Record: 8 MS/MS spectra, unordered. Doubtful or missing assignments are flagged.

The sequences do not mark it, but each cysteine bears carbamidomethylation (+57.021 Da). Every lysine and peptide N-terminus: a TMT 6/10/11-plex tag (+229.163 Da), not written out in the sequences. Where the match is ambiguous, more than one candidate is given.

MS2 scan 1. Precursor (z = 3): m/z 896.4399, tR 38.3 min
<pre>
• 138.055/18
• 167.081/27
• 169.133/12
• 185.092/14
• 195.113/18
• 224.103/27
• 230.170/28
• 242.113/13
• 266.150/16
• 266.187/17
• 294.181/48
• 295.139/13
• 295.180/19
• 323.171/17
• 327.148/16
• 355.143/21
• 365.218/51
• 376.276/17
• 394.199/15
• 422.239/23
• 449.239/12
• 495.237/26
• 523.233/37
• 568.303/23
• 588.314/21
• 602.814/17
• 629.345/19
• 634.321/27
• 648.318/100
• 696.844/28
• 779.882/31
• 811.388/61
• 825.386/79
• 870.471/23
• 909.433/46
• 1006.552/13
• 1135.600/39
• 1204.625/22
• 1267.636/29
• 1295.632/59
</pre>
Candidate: KCCVECPPCPAPPVAGPSVF - 0.70
Peak identities:
224.10,internal GPS-H2O
230.17,whole tag
242.11,internal GPS
266.15,internal PAP
294.18,internal PPV
355.14,internal CPP
365.22,internal APPV
422.24,internal PPVAG
449.24,y4
523.23,internal PPCPA
568.30,b5++
648.32,b6++
696.84,b7++
825.39,b9++
870.47,y9
909.43,b11++
1006.55,b4
1135.60,b5
1267.64,a6
1295.63,b6

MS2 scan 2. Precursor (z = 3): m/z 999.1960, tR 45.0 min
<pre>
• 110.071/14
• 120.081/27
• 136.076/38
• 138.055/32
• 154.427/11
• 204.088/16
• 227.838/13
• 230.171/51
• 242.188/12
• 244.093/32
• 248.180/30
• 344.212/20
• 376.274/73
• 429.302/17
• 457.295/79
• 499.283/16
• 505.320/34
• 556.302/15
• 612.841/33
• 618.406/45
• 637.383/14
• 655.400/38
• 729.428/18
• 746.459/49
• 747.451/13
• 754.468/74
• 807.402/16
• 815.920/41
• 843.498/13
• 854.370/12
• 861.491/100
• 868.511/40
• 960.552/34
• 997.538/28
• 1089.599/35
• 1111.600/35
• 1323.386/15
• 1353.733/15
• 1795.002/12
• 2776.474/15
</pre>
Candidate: NIPTVNENLENYYLEVN[+0.9840]QLEK - 0.80; NIPTVNENLENYYLEVNQ[+0.9840]LEK - 0.20
Peak identities (best match):
136.08,Y immonium
230.17,whole tag
244.09,internal NE
344.21,b1
376.27,y1
429.30,a2
457.30,b2
505.32,y2
618.41,y3
637.38,b4-H2O
655.40,b4
729.43,y4-NH3
746.46,y4
754.47,b5
861.49,y5
868.51,b6
960.55,y6
997.54,b7
1089.60,y7
1111.60,b8
1353.73,b10

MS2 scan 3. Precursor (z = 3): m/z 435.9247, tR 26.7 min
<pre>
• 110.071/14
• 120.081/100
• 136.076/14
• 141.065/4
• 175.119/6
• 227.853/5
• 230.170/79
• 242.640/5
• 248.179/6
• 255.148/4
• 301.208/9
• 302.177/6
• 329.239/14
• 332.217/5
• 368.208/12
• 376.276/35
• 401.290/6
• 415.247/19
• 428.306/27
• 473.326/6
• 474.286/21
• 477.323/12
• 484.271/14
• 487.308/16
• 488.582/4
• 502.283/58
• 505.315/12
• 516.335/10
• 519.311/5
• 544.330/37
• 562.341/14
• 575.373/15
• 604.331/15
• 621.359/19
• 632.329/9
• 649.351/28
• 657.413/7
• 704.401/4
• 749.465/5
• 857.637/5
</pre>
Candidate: no reliable match

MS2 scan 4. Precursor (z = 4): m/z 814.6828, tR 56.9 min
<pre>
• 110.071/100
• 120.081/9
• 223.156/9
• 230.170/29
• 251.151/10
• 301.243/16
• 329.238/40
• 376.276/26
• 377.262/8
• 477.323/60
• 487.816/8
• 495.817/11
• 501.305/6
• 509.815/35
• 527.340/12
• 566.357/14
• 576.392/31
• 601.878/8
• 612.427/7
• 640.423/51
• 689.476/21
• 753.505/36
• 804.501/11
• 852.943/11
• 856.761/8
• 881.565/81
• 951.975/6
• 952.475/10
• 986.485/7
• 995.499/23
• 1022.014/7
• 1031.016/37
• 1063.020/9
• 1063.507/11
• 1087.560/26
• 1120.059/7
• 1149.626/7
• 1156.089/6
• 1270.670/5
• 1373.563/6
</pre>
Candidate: VPTLLQHLASM[+15.9949]DFSTVVSEEDLVTK with a sodium ion in place of a proton (+21.982 Da); the site is not settled - 0.90
Peak identities:
110.07,H immonium
120.08,F immonium
223.16,internal HL-CO
230.17,whole tag
251.15,internal HL
301.24,a1
329.24,b1
376.28,y1
477.32,y2
501.31,b7-NH3++
509.82,b7++
527.34,b3
566.36,b8++
576.39,y3
601.88,b9++
612.43,a4
640.42,b4
689.48,y4
753.51,b5
804.50,y5
852.94,y13++
881.57,b6
1031.02,y17-CH4SO++
1063.02,y17++
1270.67,y9

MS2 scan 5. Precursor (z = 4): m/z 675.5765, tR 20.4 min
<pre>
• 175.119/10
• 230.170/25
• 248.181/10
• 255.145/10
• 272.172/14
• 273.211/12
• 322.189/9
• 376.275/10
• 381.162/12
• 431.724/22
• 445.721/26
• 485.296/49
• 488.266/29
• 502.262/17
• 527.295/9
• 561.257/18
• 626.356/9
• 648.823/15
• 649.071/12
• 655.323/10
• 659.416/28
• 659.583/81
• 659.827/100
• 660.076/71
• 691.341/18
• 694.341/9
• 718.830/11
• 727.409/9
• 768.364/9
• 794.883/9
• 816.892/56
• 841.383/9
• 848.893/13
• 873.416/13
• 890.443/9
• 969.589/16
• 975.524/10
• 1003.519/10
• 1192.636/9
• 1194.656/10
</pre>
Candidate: not identified

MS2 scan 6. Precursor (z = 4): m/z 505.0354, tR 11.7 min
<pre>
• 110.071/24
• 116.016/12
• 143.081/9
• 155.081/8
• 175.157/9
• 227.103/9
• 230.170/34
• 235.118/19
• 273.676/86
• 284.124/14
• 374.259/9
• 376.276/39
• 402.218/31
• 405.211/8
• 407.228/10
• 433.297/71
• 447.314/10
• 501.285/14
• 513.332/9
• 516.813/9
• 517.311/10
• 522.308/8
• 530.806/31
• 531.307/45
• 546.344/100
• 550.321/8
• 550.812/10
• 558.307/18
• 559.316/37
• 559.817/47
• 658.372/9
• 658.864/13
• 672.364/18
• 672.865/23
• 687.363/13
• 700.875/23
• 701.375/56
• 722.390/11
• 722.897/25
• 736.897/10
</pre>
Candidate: GDVGEKGP[+15.9949]EGAP[+15.9949]GK - 0.30
Peak identities:
230.17,whole tag
273.68,y3++
376.28,y1
402.22,b2
433.30,y2
501.29,b3
546.34,y3
558.31,b4
672.36,b9++
672.87,b9++ M+1
700.88,b10++

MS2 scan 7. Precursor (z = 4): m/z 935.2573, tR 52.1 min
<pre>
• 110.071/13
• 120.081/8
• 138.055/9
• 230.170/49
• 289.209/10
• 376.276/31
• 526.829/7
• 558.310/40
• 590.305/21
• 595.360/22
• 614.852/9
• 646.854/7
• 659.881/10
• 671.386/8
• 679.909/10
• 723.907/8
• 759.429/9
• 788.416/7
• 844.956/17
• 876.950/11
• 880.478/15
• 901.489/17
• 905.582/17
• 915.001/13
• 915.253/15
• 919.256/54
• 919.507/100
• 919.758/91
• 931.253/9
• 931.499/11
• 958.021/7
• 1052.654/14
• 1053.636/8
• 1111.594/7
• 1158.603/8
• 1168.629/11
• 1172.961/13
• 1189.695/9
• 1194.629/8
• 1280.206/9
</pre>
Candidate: SM[+15.9949]GGKEDLIW[+31.9898]ELLNQAQEHFGKDK - 0.40
Peak identities:
110.07,H immonium
120.08,F immonium
230.17,whole tag
289.21,a1
376.28,y1
526.83,y5++
590.31,b7++
595.36,y6++
646.85,b8++
659.88,y7++
723.91,y8++
759.43,y9++
876.95,b11++
880.48,y11++
905.58,y4
919.26,precursor-CH4SO++++
919.51,precursor-CH4SO++++ M+1
919.76,precursor-CH4SO++++ M+2
1052.65,y5
1158.60,y15-NH3++
1280.21,y17++

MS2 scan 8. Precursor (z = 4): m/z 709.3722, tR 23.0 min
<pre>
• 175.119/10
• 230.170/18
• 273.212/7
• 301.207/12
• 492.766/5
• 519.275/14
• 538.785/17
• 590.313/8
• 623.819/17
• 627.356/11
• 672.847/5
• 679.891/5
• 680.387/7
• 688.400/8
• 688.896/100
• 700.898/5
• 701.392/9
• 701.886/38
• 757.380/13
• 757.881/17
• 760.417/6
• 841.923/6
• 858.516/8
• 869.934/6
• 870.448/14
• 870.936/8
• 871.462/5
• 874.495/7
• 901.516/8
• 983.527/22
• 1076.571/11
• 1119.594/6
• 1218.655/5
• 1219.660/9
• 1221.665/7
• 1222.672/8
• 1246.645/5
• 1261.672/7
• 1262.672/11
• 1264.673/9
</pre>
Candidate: no confident match

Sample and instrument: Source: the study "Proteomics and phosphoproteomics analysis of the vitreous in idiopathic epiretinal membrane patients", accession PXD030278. The sample analysed here came from Homo sapiens. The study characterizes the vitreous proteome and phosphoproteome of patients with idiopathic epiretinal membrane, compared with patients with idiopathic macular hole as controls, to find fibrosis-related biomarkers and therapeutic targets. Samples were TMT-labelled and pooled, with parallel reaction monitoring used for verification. Sample conditions: material: vitreous humor. Proteolysis: trypsin. Fragmentation by HCD; spectra measured on Orbitrap Exploris 480.